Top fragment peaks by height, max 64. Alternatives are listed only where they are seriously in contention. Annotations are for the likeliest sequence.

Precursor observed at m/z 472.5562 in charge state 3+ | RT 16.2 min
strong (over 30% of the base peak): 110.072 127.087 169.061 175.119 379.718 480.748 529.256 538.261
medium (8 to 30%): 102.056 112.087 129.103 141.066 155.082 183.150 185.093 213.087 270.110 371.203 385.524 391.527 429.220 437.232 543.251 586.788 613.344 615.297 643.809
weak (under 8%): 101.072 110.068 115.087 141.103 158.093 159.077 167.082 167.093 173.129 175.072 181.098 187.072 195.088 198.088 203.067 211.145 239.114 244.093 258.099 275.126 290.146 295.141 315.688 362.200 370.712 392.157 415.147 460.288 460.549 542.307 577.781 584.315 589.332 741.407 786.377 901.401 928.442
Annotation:
| m/z | ion |
|---|---|
| 101.072 | immonium Q |
| 102.056 | a1 |
| 112.087 | immonium R-NH3 |
| 127.087 | internal GP-CO |
| 155.082 | internal GP |
| 158.093 | y1-NH3 |
| 159.077 | a2 |
| 169.061 | b2-H2O |
| 175.072 | internal DS-CO |
| 175.119 | y1 |
| 185.093 | internal PD-CO |
| 187.072 | b2 |
| 203.067 | internal DS |
| 213.087 | internal PD |
| 244.093 | b3 |
| 270.110 | internal GPD |
| 290.146 | y2 |
| 315.688 | y5^2 |
| 370.712 | y6-H2O^2 |
| 371.203 | y6-NH3^2 |
| 379.718 | y6^2 |
| 391.527 | y10^3 |
| 415.147 | internal PDSD |
| 429.220 | y3-NH3 |
| 437.232 | y7^2 |
| 480.748 | y8^2 |
| 529.256 | y9-H2O^2 |
| 538.261 | y9^2 |
| 542.307 | y4-NH3 |
| 577.781 | y10-H2O^2 |
| 586.788 | y10^2 |
| 613.344 | y5-NH3 |
| 615.297 | y11^2 |
| 643.809 | y12^2 |
| 741.407 | y6-NH3 |
Peptide: EGGPDSDQAIRDR (secure, 99%)
Formula: C55H90N20O24
Theoretical neutral mass: 1414.6437 Da
Explained intensity: 77%
Bonds covered: 10 of 12
Protein match: Protein FAM234A (FAM234A, Q9H0X4)
Protein positions: 530-542
Measured neutral mass: 1414.647 Da

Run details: The sample analysed here came from Homo sapiens. Sample conditions: strain: EBV-transformed B-lymphoblastoid cell line; material: cells; medium: RPMI with 10% fetal calf serum; extract: HLA-DQ bound peptides, anti-DQ affinity purification and acid elution; method: nano-LC C18, Q Exactive data-dependent acquisition, positive mode. Fragmentation was carried out by HCD.